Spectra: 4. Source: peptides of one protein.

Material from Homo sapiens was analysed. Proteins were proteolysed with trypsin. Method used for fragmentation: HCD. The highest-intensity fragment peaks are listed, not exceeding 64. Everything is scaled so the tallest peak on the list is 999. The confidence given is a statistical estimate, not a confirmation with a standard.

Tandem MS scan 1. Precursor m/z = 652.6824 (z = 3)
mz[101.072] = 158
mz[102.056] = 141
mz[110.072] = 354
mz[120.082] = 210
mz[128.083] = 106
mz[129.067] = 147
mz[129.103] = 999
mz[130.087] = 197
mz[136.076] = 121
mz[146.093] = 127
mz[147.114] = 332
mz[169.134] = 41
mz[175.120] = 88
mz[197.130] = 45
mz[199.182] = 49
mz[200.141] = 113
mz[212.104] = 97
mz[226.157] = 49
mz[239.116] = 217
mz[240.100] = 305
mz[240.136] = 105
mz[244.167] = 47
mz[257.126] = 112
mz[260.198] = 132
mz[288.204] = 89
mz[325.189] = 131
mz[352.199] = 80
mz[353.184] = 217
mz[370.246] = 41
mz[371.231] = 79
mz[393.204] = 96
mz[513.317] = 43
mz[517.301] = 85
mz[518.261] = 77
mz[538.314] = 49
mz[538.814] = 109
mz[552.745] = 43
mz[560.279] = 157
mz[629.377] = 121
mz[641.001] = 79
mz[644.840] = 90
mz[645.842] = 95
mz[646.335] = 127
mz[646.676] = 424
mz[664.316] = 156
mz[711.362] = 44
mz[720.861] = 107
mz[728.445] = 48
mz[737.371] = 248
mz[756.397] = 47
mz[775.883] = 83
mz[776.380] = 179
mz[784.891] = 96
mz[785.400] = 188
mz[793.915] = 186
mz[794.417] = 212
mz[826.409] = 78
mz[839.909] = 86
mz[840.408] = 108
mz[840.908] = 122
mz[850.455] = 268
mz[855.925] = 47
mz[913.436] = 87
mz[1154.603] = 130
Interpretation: QQLLADRQAFHMEQLK (0.99)
Peak identities: y1-H2O+ (129.10) | precursor-H2O+++ (646.68) | imm. H (110.07) | y1+ (147.11) | b2-NH3+ (240.10) | y14++ (850.46) | y12++ (737.37) | b2-H2O+ (239.12) | b3-NH3+ (353.18) | y13++ M+1 (794.42) | imm. F (120.08) | y1-NH3+ (130.09) | y6+ (785.40) | y13++ (793.92) | b13-NH3++ (776.38) | a1+ (101.07) | imm. E (102.06) | y2+ (260.20) | b10-NH3+ (1154.60) | b11-NH3++ (646.34) | b14-NH3++ M+1 (840.91) | b2+ (257.13) | b14-NH3++ (840.41) | y6++ (393.20) | b13++ (784.89) | b11-H2O++ (645.84) | b14-H2O++ (839.91) | y4+ (517.30) | b13-H2O++ (775.88) | b3-H2O+ (352.20) | y3-NH3+ (371.23) | b12-H2O++ (711.36) | y3-H2O+ (370.25)

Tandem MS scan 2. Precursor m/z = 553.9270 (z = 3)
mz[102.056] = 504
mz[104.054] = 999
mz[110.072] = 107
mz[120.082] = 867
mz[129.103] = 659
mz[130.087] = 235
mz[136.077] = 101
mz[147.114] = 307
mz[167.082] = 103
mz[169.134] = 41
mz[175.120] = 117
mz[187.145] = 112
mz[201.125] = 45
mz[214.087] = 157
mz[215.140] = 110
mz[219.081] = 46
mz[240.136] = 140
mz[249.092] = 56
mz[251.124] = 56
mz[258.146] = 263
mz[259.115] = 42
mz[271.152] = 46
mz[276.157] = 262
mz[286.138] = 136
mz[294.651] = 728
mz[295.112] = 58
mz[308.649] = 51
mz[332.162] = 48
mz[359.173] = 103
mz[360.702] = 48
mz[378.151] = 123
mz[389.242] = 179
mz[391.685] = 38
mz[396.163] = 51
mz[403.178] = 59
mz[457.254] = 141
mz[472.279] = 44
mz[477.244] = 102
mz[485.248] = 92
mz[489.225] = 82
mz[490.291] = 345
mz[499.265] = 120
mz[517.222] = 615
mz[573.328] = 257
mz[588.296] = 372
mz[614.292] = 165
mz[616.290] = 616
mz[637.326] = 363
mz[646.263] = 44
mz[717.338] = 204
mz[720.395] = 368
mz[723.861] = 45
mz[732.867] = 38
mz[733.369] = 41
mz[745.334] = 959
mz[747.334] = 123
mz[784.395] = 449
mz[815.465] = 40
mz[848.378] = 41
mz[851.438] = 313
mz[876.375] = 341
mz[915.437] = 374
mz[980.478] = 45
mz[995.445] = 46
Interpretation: MDRNVEMFM[Oxidation]TIEK (0.99)
Peak identities: imm. M (104.05) | b6+ (745.33) | imm. F (120.08) | y1-H2O+ (129.10) | b5+ (616.29) | b4+ (517.22) | imm. E (102.06) | y6+ (784.40) | y7+ (915.44) | a5+ (588.30) | y6-CH4SO+ (720.40) | y5+ (637.33) | y4+ (490.29) | b7+ (876.38) | y7-CH4SO+ (851.44) | y1+ (147.11) | y2-H2O+ (258.15) | y2+ (276.16) | y5-CH4SO+ (573.33) | y1-NH3+ (130.09) | a6+ (717.34) | y3+ (389.24) | internal FM[Oxidation]T-H2O (378.15) | internal RNVE (499.27) | internal TI-CO (187.15) | internal TI (215.14) | internal DRNV (485.25) | a4+ (489.23) | b3+ (403.18) | internal FM[Oxidation] (295.11) | internal M[Oxidation]T (249.09) | internal FM[Oxidation]T (396.16) | b5++ (308.65) | internal RN (271.15) | a2+ (219.08) | y8-CH4SO+ (980.48) | y4-H2O+ (472.28) | b4++ (259.12) | a7+ (848.38)

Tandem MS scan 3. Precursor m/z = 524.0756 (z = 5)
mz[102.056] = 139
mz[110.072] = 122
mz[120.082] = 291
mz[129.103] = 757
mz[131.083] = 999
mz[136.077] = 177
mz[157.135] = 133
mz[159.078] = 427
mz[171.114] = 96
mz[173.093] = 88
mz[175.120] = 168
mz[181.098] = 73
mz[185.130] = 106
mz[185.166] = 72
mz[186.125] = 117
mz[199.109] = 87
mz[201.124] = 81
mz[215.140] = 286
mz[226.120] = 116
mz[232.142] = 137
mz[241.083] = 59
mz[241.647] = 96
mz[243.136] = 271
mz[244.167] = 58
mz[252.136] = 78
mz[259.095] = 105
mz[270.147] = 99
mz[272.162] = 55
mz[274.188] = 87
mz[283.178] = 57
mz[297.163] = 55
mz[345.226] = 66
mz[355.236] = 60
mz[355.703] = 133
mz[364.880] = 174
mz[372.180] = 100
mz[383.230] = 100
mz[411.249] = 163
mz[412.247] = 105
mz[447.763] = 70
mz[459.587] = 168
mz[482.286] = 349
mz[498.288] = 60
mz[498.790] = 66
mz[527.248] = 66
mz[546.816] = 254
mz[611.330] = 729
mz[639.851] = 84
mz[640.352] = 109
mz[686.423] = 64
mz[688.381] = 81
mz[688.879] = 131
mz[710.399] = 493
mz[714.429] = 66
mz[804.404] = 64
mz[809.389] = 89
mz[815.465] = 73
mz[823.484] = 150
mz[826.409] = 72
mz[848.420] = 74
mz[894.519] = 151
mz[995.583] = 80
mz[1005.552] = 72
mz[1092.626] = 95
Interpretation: SALEEFSKM[Oxidation]KEEVPTALVEAHVR (0.99)
Peak identities: a2+ (131.08) | y5+ (611.33) | y6+ (710.40) | b2+ (159.08) | y4+ (482.29) | imm. F (120.08) | internal LE-CO (215.14) | internal LE (243.14) | y10++ (546.82) | y10+++ (364.88) | y1+ (175.12) | y3+ (411.25) | y8+ (894.52) | y7+ (823.48) | imm. E (102.06) | y6++ (355.70) | internal AL-CO (157.14) | imm. H (110.07) | internal AL (185.13) | internal EE (259.10) | y7++ (412.25) | internal PTAL (383.23) | internal LEE (372.18) | internal PTA (270.15) | internal PT-CO (171.11) | y4++ (241.65) | y10+ (1092.63) | internal TA (173.09) | internal PT (199.11) | y2+ (274.19) | internal PTA-H2O (252.14) | internal PT-H2O (181.10) | y8++ (447.76) | y9++ M+1 (498.79) | y9++ (498.29) | internal EE-H2O (241.08) | a3+ (244.17) | b3+ (272.16) | y5-H2O++ (297.16)

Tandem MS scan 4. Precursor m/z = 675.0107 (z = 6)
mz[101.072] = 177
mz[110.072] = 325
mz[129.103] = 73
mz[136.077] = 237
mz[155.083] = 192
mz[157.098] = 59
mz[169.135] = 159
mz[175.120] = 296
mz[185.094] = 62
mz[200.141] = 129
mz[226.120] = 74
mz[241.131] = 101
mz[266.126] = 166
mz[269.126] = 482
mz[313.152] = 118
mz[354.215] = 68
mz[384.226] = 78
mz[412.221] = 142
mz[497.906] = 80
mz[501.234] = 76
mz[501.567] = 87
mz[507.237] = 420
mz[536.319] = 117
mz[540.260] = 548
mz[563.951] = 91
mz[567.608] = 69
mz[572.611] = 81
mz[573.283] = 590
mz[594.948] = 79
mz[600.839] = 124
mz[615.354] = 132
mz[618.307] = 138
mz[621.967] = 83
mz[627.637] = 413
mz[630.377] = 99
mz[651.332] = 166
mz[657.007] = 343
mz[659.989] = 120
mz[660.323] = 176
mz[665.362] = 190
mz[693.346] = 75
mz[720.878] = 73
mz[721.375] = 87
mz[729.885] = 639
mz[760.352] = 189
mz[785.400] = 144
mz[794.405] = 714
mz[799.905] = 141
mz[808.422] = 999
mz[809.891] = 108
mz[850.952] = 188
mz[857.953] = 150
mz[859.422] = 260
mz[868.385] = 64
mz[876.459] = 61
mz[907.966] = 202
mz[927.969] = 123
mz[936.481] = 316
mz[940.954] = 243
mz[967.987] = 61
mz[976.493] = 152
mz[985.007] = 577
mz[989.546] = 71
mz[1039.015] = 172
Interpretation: HQGTVTEDKNNASHVVYPVPGNLEEEEWVRPVMKR (0.99)
Peak identities: y12++ (794.41) | y11++ (729.89) | b16+++ (573.28) | y16++ (985.01) | b15+++ (540.26) | internal PGN (269.13) | b14+++ (507.24) | b17+++ (627.64) | y16+++ (657.01) | imm. H (110.07) | y15++ (936.48) | y1+ (175.12) | b16++ (859.42) | b17++ (940.95) | imm. Y (136.08) | y14++ (907.97) | internal PG (155.08) | y10++ (665.36) | b14++ (760.35) | y13++ (850.95) | imm. Q (101.07) | b18+++ M+1 (660.32) | b19++ (1039.02) | b2+ (266.13) | y16-NH3++ (976.49) | y12-H2O++ (785.40) | y9++ (600.84) | y15-NH3++ (927.97) | b18+++ (659.99) | y8++ (536.32) | b15++ (809.89) | y5+ (630.38) | y11-NH3++ (721.38) | y11-H2O++ (720.88) | b8+ (868.39)

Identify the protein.
SWI/SNF complex subunit SMARCC2 (SMARCC2, Q8TAQ2).

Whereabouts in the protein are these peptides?
MDRNVEMFMTIEK (117-129), HQGTVTEDKNNASHVVYPVPGNLEEEEWVRPVMKR (163-197), SALEEFSKMKEEVPTALVEAHVR (695-717), QQLLADRQAFHMEQLK (925-940).

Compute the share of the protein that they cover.
covered=87; length=1214 residues; coverage=7%